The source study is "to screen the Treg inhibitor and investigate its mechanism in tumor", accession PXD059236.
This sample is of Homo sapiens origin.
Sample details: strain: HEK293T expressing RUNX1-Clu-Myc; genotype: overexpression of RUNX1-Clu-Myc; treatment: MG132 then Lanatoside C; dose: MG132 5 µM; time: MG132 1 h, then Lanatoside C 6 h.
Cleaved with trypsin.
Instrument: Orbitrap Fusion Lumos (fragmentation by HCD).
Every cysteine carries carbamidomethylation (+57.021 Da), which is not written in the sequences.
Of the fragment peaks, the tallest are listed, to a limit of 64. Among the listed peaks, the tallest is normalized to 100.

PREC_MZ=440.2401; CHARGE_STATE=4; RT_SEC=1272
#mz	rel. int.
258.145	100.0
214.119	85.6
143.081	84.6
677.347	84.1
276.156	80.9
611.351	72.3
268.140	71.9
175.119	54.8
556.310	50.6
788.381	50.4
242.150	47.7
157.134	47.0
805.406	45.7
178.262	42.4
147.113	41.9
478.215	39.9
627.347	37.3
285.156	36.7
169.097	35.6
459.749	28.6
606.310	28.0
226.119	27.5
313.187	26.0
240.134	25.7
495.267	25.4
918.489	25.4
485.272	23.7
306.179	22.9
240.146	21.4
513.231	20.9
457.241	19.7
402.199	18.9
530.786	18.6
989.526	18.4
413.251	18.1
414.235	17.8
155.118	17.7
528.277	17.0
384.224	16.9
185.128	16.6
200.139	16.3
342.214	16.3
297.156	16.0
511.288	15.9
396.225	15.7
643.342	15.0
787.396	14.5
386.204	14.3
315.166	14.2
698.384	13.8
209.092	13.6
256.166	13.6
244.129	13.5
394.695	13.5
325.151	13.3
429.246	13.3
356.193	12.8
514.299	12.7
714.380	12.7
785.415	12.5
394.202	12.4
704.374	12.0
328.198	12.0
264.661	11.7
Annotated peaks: 147.113 = y(1)+ +K, 276.156 = y(2)+ +E, 478.215 = y(4)+ +SD, 606.310 = y(5)+ +K, 677.347 = y(6)+ +A, 805.406 = y(7)+ +Q, 918.489 = y(8)+ +L, 459.749 = y(8)++, 989.526 = y(9)+ +A, 495.267 = y(9)++, 530.786 = y(10)++ +A, 414.235 = b(4)+, 485.272 = b(5)+ +A, 556.310 = b(6)+ +A, 627.347 = b(7)+ +A, 698.384 = b(8)+ +A, 258.145 = y(2)-H2O+, 787.396 = y(7)-H2O+, 788.381 = y(7)-NH3+, 394.202 = y(7)-H2O++, 394.695 = y(7)-NH3++, 396.225 = b(4)-H2O+, 143.081 = int AA, 157.134 = int AL-CO, 185.128 = int AL, 200.139 = int KA, 214.119 = int AAA, 242.150 = int LQ, 244.129 = int DK, 256.166 = int AAL, 285.156 = int AAAA, 313.187 = int ALQ, 315.166 = int DKA, 328.198 = int QAK, 342.214 = int KAAA, 384.224 = int AALQ, 386.204 = int DKAA, 402.199 = int AKSD
Peptide call: VDKAAAAAAALQAKSDEK
Posterior probability: 99%
Also possible: n/a
PTMs: none
Molecular formula: C74H128N22O27
Calculated mass: 1756.9319 Da
Error: -0.4 ppm